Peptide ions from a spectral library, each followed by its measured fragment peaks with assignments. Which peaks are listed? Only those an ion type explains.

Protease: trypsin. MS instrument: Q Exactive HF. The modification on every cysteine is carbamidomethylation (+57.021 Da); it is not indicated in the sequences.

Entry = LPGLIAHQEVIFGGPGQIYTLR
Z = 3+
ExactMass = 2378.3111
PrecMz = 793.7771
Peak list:
1. 155.081 = 967 "int. PG"
2. 175.119 = 1017 "y1"
3. 183.149 = 1101 "a2"
4. 268.166 = 706 "b3"
5. 283.141 = 998 "int. PGQ"
6. 381.246 = 1019 "b4"
7. 480.271 = 5229 "b9²⁺"
8. 529.801 = 3953 "b10²⁺"
9. 552.311 = 4023 "y4"
10. 665.393 = 2781 "y5"
11. 850.476 = 2815 "y7"
12. 947.533 = 3933 "y8"
13. 959.527 = 1073 "b9"
14. 1004.543 = 1404 "y9"
15. 1058.592 = 3821 "b10"
16. 1061.570 = 10000 "y10"
17. 1171.680 = 1443 "b11"
18. 1208.637 = 5352 "y11"
END
ID confidence: very strong, 99%

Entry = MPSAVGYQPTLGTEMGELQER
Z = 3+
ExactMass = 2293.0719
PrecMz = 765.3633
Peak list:
1. 171.112 = 806 "int. AV"
2. 175.118 = 2725 "y1"
3. 181.096 = 3052 "int. PT-H2O"
4. 199.107 = 632 "int. PT"
5. 238.117 = 643 "int. PSA-H2O"
6. 242.149 = 657 "int. LQ"
7. 256.128 = 880 "int. PSA"
8. 316.132 = 1008 "b3"
9. 349.148 = 737 "int. GYQ"
10. 355.195 = 1426 "int. PSAV"
11. 387.168 = 795 "b4"
12. 432.221 = 1217 "y3"
13. 458.239 = 902 "a5"
14. 486.236 = 920 "b5"
15. 543.259 = 970 "b6"
16. 545.305 = 2554 "y4"
17. 674.345 = 1027 "y5"
18. 731.361 = 10000 "y6"
19. 834.389 = 4690 "b8"
20. 862.406 = 7266 "y7"
21. 991.444 = 3855 "y8"
22. 1092.494 = 1136 "y9"
23. 1149.525 = 5366 "y10"
24. 1262.610 = 1050 "y11"
END
ID confidence: very strong, 99%